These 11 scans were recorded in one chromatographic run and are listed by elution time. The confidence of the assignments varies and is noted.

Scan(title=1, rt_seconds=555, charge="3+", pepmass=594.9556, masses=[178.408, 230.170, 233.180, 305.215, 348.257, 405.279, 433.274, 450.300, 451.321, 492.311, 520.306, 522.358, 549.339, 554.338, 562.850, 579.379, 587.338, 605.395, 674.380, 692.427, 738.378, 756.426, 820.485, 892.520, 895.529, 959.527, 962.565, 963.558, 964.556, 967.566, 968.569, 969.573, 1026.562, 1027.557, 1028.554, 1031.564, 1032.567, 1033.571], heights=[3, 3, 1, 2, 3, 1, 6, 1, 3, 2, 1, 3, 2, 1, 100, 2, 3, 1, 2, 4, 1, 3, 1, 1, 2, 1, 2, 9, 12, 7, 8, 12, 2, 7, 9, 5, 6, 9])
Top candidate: [TMTpro]-M[Oxidation]NDSM[Oxidation]DTSNK[TMTpro] (tentative)
Observed mass: 1781.845 Da
Peak labels:
305.215 tag ion
451.321 y1

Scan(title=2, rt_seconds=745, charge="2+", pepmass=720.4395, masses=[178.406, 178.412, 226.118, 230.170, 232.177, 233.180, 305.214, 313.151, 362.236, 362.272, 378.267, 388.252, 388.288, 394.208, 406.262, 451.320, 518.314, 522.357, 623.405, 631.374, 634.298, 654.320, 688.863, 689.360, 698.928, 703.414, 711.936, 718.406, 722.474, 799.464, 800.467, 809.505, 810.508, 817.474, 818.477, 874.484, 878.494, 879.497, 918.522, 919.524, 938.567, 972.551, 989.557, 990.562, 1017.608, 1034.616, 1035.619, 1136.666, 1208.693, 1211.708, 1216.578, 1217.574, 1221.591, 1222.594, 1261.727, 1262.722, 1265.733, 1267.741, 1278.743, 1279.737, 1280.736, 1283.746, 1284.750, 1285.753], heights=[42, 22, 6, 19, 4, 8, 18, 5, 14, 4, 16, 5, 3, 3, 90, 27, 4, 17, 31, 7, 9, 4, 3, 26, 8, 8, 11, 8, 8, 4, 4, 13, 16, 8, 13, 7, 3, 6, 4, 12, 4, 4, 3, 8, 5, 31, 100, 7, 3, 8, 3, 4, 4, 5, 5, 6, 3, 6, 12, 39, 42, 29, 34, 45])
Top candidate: [TMTpro]-TPQSVTAK[TMTpro] (confident)
Modified residues: a TMTpro tag on the N-terminus and a TMTpro tag on K8
Chemical formula: C51[13C]14H112N12[15N]4O19
Calculated mass: 1438.8641 Da
Cleavages seen: 6 of 7
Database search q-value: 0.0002
Protein: Protein LYRIC (MTDH, Q86UE4)
Species: Homo sapiens
Observed mass: 1438.864 Da
Peak labels:
305.214 tag ion
313.151 int. PQS
378.267 a1
406.262 b1
451.320 y1
522.357 y2
623.405 y3
631.374 b3
718.406 b4
722.474 y4
799.464 b5-H2O
800.467 b5-H2O 13C
809.505 y5
817.474 b5
918.522 b6
989.557 b7
1034.616 y7

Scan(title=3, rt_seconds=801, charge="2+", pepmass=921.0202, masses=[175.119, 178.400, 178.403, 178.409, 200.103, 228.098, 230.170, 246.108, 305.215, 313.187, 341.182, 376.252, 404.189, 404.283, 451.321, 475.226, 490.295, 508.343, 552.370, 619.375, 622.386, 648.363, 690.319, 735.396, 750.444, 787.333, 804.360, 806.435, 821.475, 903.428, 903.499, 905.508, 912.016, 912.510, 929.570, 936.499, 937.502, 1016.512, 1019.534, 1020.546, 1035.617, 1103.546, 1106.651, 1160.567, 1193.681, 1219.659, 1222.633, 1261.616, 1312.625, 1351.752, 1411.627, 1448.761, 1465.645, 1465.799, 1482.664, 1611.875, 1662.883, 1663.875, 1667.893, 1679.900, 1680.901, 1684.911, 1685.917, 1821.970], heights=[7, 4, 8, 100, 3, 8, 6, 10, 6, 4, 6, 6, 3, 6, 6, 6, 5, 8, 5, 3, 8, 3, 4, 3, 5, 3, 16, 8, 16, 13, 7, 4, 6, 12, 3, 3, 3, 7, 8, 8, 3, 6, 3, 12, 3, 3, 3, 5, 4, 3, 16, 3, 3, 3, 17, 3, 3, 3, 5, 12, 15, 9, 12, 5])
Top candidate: [TMTpro]-ANGTSALTAQNGK[TMTpro] (confident)
Modified residues: a TMTpro tag on the N-terminus and a TMTpro tag on K13
Chemical formula: C65[13C]14H135N19[15N]4O26
Calculated mass: 1840.0300 Da
Cleavages seen: 10 of 12
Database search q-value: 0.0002
Protein: Nucleolar and coiled-body phosphoprotein 1 (NOLC1, Q14978)
Species: Homo sapiens
Observed mass: 1840.026 Da
Peak labels:
228.098 int. GTS-H2O
246.108 int. GTS
305.215 tag ion
376.252 b1
451.321 y1
490.295 b2
508.343 y2
622.386 y3
648.363 b4
735.396 b5
750.444 y4
806.435 b6
821.475 y5
905.508 y6-NH3
912.016 precursor-H2O^2
912.510 precursor-NH3^2
1035.617 y7
1106.651 y8
1193.681 y9
1219.659 b10
1351.752 y11
1448.761 y12-NH3
1465.799 y12

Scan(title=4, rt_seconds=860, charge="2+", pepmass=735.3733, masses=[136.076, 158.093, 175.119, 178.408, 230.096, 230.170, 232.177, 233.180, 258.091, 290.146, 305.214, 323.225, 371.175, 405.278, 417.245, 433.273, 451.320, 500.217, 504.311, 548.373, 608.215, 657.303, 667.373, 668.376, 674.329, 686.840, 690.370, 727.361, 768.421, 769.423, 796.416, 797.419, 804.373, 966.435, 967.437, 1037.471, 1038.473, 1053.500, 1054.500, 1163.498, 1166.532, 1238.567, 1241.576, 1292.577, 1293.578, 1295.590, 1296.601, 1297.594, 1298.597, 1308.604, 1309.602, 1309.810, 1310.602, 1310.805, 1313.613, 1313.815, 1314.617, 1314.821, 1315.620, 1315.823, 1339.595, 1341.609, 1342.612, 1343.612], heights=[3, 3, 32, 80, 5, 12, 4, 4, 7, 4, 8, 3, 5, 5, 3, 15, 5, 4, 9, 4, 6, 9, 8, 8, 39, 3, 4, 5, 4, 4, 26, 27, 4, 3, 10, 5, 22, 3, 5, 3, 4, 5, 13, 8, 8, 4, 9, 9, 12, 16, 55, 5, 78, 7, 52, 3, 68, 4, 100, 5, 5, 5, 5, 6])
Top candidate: [TMTpro]-QAYEPC[Carbamidomethyl]LER (confident)
Modified residues: a TMTpro tag on the N-terminus and carbamidomethylation on C6
Chemical formula: C57[13C]7H101N15[15N]2O20S
Calculated mass: 1468.7305 Da
Cleavages seen: 6 of 8
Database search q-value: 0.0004
Protein: Unconventional myosin-Ib (MYO1B, O43795)
Species: Homo sapiens
Observed mass: 1468.732 Da
Peak labels:
136.076 immonium Y
158.093 y1-NH3
175.119 y1
305.214 tag ion
405.278 a1
417.245 y3
433.273 b1
504.311 b2
657.303 y5-NH3
667.373 b3
674.329 y5
768.421 a4
796.416 b4
797.419 b4 13C
966.435 y7
1037.471 y8
1053.500 b6

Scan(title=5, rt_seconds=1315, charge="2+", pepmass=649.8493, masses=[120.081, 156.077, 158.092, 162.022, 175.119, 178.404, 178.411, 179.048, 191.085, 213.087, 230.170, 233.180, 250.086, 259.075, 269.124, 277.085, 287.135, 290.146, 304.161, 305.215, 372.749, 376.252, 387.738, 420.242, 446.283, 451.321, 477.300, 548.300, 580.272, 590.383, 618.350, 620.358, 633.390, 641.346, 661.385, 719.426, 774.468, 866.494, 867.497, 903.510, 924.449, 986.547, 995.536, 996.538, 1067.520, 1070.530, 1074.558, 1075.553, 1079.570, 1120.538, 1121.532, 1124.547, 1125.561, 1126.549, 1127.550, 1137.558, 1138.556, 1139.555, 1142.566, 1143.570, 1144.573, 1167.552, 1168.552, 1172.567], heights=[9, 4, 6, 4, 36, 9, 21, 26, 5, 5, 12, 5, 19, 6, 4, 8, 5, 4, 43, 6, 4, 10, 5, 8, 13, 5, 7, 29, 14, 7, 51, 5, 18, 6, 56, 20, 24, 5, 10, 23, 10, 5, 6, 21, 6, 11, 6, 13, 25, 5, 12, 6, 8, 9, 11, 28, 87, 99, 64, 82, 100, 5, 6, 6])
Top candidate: [TMTpro]-ATLEFEER (fairly confident)
Modified residues: a TMTpro tag on the N-terminus
Chemical formula: C51[13C]7H92N12[15N]2O19
Calculated mass: 1297.6839 Da
Cleavages seen: 7 of 7
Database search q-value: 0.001
Protein: Protein phosphatase Slingshot homolog 2 (SSH2, Q76I76)
Species: Homo sapiens
Observed mass: 1297.684 Da
Peak labels:
120.081 immonium F
158.092 y1-NH3
175.119 y1
287.135 y2-NH3
304.161 y2
305.215 tag ion
376.252 b1
477.300 b2
580.272 y4
590.383 b3
719.426 b4
866.494 b5
995.536 b6

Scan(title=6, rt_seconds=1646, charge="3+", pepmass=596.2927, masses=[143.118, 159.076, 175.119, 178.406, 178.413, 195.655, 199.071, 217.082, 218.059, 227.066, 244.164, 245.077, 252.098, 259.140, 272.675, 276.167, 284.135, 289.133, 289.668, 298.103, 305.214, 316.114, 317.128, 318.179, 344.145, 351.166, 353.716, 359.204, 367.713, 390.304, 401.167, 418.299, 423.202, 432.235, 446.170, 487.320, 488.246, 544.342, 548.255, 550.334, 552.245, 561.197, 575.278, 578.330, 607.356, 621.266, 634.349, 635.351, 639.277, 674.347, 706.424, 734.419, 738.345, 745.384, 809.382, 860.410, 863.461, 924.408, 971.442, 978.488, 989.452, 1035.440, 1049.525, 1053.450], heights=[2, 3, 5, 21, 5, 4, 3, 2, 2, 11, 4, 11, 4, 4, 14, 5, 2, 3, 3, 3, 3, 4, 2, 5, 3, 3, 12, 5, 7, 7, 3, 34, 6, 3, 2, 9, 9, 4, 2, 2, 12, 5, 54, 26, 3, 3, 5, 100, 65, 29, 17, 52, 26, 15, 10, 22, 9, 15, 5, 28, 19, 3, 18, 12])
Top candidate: [TMTpro]-IC[Carbamidomethyl]GVEDAVSEM[Oxidation]TR (confident)
Modified residues: a TMTpro tag on the N-terminus, carbamidomethylation on C2 and oxidation on M11
Chemical formula: C66[13C]7H124N18[15N]2O27S2
Calculated mass: 1785.8562 Da
Cleavages seen: 12 of 12
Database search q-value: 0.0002
Protein: Phosphoserine phosphatase (PSPH, P78330)
Species: Homo sapiens
Observed mass: 1785.856 Da
Peak labels:
175.119 y1
199.071 int. SE-H2O
217.082 int. SE
218.059 int. C[Carbamidomethyl]G
227.066 int. ED-H2O
245.077 int. ED
259.140 y2-NH3
276.167 y2
298.103 int. EDA-H2O
305.214 tag ion
316.114 int. EDA
317.128 int. C[Carbamidomethyl]GV
344.145 int. VED
359.204 y3-CH4SO
390.304 a1
401.167 int. GVED
418.299 b1
423.202 y3
446.170 int. C[Carbamidomethyl]GVE
488.246 y4-CH4SO
550.334 a2
552.245 y4
575.278 y5-CH4SO
578.330 b2
607.356 a3
621.266 y5-H2O
635.351 b3
639.277 y5
674.347 y6-CH4SO
706.424 a4
734.419 b4
738.345 y6
745.384 y7-CH4SO
809.382 y7
860.410 y8-CH4SO
863.461 b5
924.408 y8
978.488 b6
989.452 y9-CH4SO
1035.440 y9-H2O
1049.525 b7
1053.450 y9

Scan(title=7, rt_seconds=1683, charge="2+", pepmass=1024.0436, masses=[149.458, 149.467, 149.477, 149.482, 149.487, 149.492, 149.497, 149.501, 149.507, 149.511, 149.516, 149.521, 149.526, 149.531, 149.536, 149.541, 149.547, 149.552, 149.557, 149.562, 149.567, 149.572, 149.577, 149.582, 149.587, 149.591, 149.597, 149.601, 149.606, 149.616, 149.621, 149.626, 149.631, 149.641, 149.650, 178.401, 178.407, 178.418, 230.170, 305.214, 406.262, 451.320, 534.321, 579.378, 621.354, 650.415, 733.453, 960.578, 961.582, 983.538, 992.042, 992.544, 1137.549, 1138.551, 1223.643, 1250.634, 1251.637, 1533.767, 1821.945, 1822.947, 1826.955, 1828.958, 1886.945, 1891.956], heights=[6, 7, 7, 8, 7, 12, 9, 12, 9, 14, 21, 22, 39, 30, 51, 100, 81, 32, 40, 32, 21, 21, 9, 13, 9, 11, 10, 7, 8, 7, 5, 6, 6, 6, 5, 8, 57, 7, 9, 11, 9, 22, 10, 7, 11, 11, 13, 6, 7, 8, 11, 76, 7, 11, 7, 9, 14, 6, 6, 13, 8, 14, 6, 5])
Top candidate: [TMTpro]-TGASWTDNIM[Oxidation]AQK[TMTpro] (fairly confident)
Modified residues: a TMTpro tag on the N-terminus, oxidation on M10 and a TMTpro tag on K13
Chemical formula: C76[13C]14H145N19[15N]4O28S
Calculated mass: 2046.0701 Da
Cleavages seen: 8 of 12
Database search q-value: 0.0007
Protein: Arpin (ARPIN, Q7Z6K5)
Species: Homo sapiens
Observed mass: 2046.073 Da
Peak labels:
305.214 tag ion
406.262 b1
451.320 y1
534.321 b3
579.378 y2
621.354 b4
650.415 y3
733.453 y4-CH4SO
960.578 y6-CH4SO
961.582 y6-CH4SO 13C
992.042 precursor-CH4SO^2
1137.549 b8
1250.634 b9

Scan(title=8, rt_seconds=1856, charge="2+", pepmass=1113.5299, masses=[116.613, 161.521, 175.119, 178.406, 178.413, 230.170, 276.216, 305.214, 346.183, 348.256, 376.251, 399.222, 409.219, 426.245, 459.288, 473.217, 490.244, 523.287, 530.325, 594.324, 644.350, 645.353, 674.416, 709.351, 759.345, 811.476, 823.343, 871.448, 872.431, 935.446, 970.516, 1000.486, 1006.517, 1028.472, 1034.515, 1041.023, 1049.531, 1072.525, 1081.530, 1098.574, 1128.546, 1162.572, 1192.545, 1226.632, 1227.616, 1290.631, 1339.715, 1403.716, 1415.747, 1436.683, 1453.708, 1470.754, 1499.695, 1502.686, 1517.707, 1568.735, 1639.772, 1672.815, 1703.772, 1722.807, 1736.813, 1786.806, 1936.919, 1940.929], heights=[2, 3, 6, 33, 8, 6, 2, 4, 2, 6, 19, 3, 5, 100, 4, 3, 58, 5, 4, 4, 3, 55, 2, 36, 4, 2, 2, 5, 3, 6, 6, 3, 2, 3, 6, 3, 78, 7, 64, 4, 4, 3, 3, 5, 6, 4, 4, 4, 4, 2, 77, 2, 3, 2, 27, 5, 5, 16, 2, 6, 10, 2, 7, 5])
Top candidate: [TMTpro]-AM[Oxidation]ADPEVQQIMSDPAM[Oxidation]R (confident)
Modified residues: a TMTpro tag on the N-terminus, oxidation on M2 and oxidation on M16
Chemical formula: C85[13C]7H153N23[15N]2O32S3
Calculated mass: 2225.0451 Da
Cleavages seen: 11 of 16
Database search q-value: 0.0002
Protein: Stress-induced-phosphoprotein 1 (STIP1, P31948)
Species: Homo sapiens
Observed mass: 2225.045 Da
Peak labels:
175.119 y1
305.214 tag ion
348.256 a1
376.251 b1
426.245 y4-CH4SO
459.288 b2-CH4SO
473.217 y4-NH3
490.244 y4
523.287 b2
530.325 b3-CH4SO
594.324 b3
645.353 b4-CH4SO
709.351 b4
759.345 y7-CH4SO
823.343 y7
871.448 b6-CH4SO
872.431 y8-CH4SO
935.446 b6
970.516 b7-CH4SO
1000.486 y9-CH4SO
1006.517 a7
1034.515 b7
1081.530 precursor-CH4SO^2
1098.574 b8-CH4SO
1128.546 y10-CH4SO
1162.572 b8
1192.545 y10
1226.632 b9-CH4SO
1227.616 y11-CH4SO
1290.631 b9
1339.715 b10-CH4SO
1403.716 b10
1453.708 y13-CH4SO
1470.754 b11-CH4SO
1499.695 y13-H2O
1517.707 y13
1568.735 y14-CH4SO
1639.772 y15-CH4SO
1672.815 b13-CH4SO
1703.772 y15
1736.813 b13
1786.806 y16-CH4SO

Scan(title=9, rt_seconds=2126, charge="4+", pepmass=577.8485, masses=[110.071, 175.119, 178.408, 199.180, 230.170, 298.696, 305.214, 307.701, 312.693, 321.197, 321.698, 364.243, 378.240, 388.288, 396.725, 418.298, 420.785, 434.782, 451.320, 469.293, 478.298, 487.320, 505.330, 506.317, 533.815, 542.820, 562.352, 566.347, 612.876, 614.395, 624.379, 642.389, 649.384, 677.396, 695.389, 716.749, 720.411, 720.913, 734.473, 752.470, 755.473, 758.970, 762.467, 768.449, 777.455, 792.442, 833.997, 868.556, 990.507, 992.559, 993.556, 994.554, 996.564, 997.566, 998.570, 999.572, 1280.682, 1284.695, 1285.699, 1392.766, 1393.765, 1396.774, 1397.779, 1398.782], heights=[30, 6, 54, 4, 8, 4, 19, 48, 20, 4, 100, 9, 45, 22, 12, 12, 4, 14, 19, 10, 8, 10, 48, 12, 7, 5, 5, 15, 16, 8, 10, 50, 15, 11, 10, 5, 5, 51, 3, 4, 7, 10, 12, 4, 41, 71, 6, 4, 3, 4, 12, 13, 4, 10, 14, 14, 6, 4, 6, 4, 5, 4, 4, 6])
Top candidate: [TMTpro]-LSHLLSEK[TMTpro]PEDK[TMTpro] (confident)
Modified residues: a TMTpro tag on the N-terminus, a TMTpro tag on K8 and a TMTpro tag on K12
Chemical formula: C85[13C]21H177N19[15N]6O30
Calculated mass: 2307.3620 Da
Cleavages seen: 11 of 11
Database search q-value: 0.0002
Protein: FAST kinase domain-containing protein 4 (TBRG4, Q969Z0)
Species: Homo sapiens
Observed mass: 2307.365 Da
Peak labels:
110.071 immonium H
305.214 tag ion
312.693 b3-H2O^2
321.698 b3^2
378.240 b4^2
396.725 y4^2
418.298 b1
434.782 b5^2
451.320 y1
469.293 b6-H2O^2
478.298 b6^2
487.320 b2-H2O
505.330 b2
506.317 b8^3
533.815 b7-H2O^2
542.820 b7^2
562.352 int. EK[TMTpro]
566.347 y2
612.876 y5^2
614.395 a3
624.379 b3-H2O
642.389 b3
649.384 int. SEK[TMTpro]
677.396 y6^2
695.389 y3
720.913 y7^2
755.473 b4
758.970 b8^2
762.467 int. LSEK[TMTpro]
768.449 y8-H2O^2
777.455 y8^2
792.442 y4
833.997 y9^2
868.556 b5

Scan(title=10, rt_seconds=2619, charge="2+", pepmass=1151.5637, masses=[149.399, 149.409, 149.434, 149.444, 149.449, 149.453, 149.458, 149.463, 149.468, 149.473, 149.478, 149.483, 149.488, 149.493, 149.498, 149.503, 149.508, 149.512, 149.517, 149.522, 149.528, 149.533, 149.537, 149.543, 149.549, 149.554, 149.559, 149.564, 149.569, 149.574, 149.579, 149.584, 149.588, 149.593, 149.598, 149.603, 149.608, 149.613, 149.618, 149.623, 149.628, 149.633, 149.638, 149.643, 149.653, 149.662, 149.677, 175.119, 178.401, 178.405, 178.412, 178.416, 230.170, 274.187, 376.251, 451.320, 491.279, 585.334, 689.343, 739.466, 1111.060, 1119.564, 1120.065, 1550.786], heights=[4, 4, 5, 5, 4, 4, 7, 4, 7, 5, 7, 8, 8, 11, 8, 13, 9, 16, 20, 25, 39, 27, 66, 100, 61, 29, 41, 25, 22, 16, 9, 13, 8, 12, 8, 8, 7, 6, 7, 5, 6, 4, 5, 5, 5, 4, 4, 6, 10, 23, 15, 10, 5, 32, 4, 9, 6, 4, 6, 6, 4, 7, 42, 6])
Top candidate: [TMTpro]-ADM[Oxidation]DQFTASISETPVDVR (fairly confident)
Modified residues: a TMTpro tag on the N-terminus and oxidation on M3
Chemical formula: C91[13C]7H157N23[15N]2O36S
Calculated mass: 2301.1119 Da
Cleavages seen: 5 of 17
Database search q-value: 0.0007
Protein: Amyloid beta precursor like protein 2 (APLP2, Q06481)
Species: Homo sapiens
Observed mass: 2301.113 Da
Peak labels:
175.119 y1
274.187 y2
376.251 b1
491.279 b2
585.334 y5
689.343 b4-CH4SO
1119.564 precursor-CH4SO^2

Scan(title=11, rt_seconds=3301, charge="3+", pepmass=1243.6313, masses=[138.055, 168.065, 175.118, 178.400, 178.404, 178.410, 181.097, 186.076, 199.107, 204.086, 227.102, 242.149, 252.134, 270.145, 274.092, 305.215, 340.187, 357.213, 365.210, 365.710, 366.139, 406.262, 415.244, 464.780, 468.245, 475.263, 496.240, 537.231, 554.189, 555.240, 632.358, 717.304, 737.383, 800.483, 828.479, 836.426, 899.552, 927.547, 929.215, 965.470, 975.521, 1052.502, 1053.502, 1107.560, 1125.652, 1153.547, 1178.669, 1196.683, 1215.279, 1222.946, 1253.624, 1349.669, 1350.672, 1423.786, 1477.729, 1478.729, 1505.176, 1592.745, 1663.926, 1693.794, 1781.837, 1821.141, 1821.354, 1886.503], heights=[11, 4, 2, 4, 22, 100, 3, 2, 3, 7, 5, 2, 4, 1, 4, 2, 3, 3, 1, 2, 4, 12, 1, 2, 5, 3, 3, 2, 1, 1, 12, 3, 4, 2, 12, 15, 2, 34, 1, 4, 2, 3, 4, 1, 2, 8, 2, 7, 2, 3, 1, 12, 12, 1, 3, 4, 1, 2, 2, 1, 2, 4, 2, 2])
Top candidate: [TMTpro]-TPEPVVPTAPELQPSTSTDQPVTSEPTYQATR (confident)
Modified residues: a TMTpro tag on the N-terminus
Chemical formula: C156[13C]7H259N39[15N]2O58
Calculated mass: 3727.8753 Da
Cleavages seen: 17 of 31
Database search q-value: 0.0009
Protein: Mediator of DNA damage checkpoint protein 1 (MDC1, Q14676)
Species: Homo sapiens
Observed mass: 3727.872 Da
Peak labels:
175.118 y1
252.134 int. PTA-H2O
270.145 int. PTA
305.215 tag ion
340.187 int. PEL
406.262 b1
468.245 int. PELQ
475.263 y4
496.240 int. PTAPE
632.358 b3
800.483 a5
828.479 b5
836.426 y7
899.552 a6
927.547 b6
965.470 y8
1052.502 y9
1053.502 y9 13C
1125.652 b8
1153.547 y10
1178.669 b9-H2O
1196.683 b9
1349.669 y12
1350.672 y12 13C
1477.729 y13
1478.729 y13 13C
1592.745 y14
1663.926 b13
1693.794 y15

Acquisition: The biological source of the sample is Homo sapiens. HCT116 NP-40 lysates treated 30 min with 1 mM metabolite or water, heated 48-58 °C, soluble fraction pooled, SP3 trypsin/LysC digestion, TMTpro labelling, basic RP fractionation (12 fractions), nanoLC-MS/MS on Orbitrap Fusion Lumos, HCD MS2. Sample conditions: strain: HCT116; material: cell lysate; extract: soluble fraction after 48-58 °C heat gradient; multiplexed treatments: water control, O-acetyl-ADP-ribose, ADP-ribose, nicotinamide, NAD, AMP (1 mM each). Proteins were proteolysed with trypsin. For these measurements the instrument was Orbitrap Fusion Lumos and fragmentation was done by HCD.